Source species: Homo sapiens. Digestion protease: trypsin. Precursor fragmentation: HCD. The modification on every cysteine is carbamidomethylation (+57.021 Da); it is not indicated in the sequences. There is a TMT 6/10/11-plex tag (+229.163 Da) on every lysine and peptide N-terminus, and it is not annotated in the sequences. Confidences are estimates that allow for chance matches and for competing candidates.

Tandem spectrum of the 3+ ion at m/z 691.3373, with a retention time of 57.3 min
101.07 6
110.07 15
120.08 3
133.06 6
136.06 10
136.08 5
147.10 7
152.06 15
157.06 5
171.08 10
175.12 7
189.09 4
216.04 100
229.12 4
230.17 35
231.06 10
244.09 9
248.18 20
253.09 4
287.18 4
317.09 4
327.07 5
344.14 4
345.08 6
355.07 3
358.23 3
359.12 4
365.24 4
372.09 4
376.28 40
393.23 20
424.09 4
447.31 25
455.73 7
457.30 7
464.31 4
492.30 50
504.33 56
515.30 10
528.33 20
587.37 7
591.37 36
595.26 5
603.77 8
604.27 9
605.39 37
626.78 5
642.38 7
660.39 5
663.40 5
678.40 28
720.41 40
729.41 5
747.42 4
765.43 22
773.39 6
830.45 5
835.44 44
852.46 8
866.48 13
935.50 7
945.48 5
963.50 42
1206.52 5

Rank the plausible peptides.
* YVLDDQY[Phospho]TSSSGAK, 99%

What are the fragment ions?
| m/z | ion |
|---|---|
| 101.07 | imm(Q) |
| 136.08 | imm(Y) |
| 171.08 | int TS-H2O |
| 189.09 | int TS |
| 216.04 | imm(Y(ph)) |
| 229.12 | int LD |
| 230.17 | whole tag |
| 231.06 | int DD |
| 244.09 | int DQ |
| 287.18 | y4-H2O++ |
| 317.09 | int Y[Phospho]T-CO |
| 327.07 | int Y[Phospho]T-H2O |
| 344.14 | int LDD |
| 345.08 | int Y[Phospho]T |
| 359.12 | int DDQ |
| 365.24 | a1 |
| 372.09 | int QY[Phospho] |
| 376.28 | y1 |
| 393.23 | b1 |
| 447.31 | y2 |
| 464.31 | a2 |
| 492.30 | b2 |
| 504.33 | y3 |
| 587.37 | b3-H2O |
| 591.37 | y4 |
| 605.39 | b3 |
| 660.39 | y5-H2O |
| 678.40 | y5 |
| 720.41 | b4 |
| 747.42 | y6-H2O |
| 765.43 | y6 |
| 835.44 | b5 |
| 866.48 | y7 |
| 935.50 | a6 |
| 945.48 | b6-H2O |
| 963.50 | b6 |
| 1206.52 | b7 |